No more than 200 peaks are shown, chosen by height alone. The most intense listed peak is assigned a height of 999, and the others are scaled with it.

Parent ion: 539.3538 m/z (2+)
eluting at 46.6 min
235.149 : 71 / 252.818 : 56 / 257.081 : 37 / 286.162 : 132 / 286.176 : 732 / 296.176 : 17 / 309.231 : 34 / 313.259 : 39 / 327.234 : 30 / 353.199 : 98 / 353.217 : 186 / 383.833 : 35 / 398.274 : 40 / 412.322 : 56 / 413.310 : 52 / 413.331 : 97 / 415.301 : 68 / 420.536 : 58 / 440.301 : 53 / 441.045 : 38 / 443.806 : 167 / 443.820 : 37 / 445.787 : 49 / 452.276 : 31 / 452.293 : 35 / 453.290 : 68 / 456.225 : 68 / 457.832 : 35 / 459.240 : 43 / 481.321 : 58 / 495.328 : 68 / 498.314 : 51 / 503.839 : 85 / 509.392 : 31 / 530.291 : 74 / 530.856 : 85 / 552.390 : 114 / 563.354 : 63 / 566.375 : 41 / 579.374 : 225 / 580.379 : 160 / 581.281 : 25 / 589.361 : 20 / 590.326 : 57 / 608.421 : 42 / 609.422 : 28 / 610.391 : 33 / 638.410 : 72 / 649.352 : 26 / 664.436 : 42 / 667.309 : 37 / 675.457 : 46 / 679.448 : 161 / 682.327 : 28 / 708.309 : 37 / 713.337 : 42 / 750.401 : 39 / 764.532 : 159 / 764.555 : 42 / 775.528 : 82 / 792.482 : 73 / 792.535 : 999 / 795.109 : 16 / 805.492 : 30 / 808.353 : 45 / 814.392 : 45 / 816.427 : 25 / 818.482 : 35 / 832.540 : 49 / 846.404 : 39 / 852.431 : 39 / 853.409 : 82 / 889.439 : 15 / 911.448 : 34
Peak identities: -
Hits: unknown
Precursor neutral mass: 1076.693 Da

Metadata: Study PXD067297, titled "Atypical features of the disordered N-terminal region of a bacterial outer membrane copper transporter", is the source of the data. The sample comes from Caulobacter vibrioides NA1000. Sample details: strain: NA1000; medium: PYE. Proteins were proteolysed with trypsin. Instrument = timsTOF Pro.